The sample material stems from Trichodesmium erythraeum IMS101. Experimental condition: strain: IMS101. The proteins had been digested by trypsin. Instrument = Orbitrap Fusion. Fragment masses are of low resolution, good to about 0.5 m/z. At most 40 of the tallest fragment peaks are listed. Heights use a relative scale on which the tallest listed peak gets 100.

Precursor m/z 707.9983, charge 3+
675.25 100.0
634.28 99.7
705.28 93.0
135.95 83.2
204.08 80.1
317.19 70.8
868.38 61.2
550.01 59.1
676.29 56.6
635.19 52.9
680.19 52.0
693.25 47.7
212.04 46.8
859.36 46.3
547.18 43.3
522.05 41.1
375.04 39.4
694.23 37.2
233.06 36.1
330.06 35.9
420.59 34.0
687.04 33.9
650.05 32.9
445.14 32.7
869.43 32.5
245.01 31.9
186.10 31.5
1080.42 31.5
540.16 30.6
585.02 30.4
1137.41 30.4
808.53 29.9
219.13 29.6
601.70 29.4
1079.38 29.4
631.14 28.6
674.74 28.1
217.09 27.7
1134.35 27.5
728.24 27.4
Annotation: [(135.95, "immonium Y"), (186.10, "y2-H2O"), (204.08, "y2"), (217.09, "a2"), (245.01, "b2"), (317.19, "y3"), (522.05, "b9^2"), (540.16, "y10^2"), (547.18, "y5"), (634.28, "y6"), (635.19, "y6 M+1"), (693.25, "b6-H2O"), (705.28, "y7"), (868.38, "y8"), (869.43, "y8 M+1"), (1079.38, "y10")]
Candidates: {"FPYTTTM(+15.99)QGPNYASTEIGK": "90%"}
Precursor error: +0.3 ppm
Intensity explained: 48%
Bonds covered: 8 of 18
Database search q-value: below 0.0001
Protein: Phycocyanin, alpha subunit (Tery_5048, Q10UW8)
Taxon: Trichodesmium erythraeum
Observed mass: 2120.973 Da